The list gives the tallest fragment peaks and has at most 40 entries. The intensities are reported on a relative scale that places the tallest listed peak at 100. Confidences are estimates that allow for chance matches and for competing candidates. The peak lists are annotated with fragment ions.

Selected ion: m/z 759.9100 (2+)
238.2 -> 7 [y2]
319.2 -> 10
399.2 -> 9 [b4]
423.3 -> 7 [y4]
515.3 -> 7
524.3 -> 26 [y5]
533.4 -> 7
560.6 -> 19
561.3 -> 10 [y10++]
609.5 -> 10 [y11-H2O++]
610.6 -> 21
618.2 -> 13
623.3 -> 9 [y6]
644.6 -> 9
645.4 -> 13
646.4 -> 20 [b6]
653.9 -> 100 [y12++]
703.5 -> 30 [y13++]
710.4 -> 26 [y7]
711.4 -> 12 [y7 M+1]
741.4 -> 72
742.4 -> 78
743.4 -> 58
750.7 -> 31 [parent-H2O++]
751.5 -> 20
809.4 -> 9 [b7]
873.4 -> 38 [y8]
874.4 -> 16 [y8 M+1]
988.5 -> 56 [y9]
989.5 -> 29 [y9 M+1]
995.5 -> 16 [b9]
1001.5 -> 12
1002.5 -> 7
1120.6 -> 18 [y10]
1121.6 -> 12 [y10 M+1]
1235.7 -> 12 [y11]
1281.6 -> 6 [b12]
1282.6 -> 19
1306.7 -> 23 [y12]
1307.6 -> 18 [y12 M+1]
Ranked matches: {"IVADK[+4.0251]DYSVTANSK[+4.0251]": "90%"}
Modifications: a SILAC label on K5 and a SILAC label on K14
Molecular formula: C65H99[2H]8N17O24
Precursor error: -8.1 ppm
Explained intensity: 60%
Bonds covered: 11 of 13
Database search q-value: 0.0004
From protein: L-lactate dehydrogenase B chain (LDHB, P07195)
Species: Homo sapiens
Neutral mass: 1517.805 Da

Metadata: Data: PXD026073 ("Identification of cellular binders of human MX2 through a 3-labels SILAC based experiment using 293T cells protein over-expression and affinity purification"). The sample material stems from Homo sapiens. Experimental condition: strain: 293T; material: cell lysate; extract: streptavidin affinity purification. The proteins were cleaved with trypsin. Run on LTQ Orbitrap Velos. The fragment scans are low resolution (about ±0.5 m/z).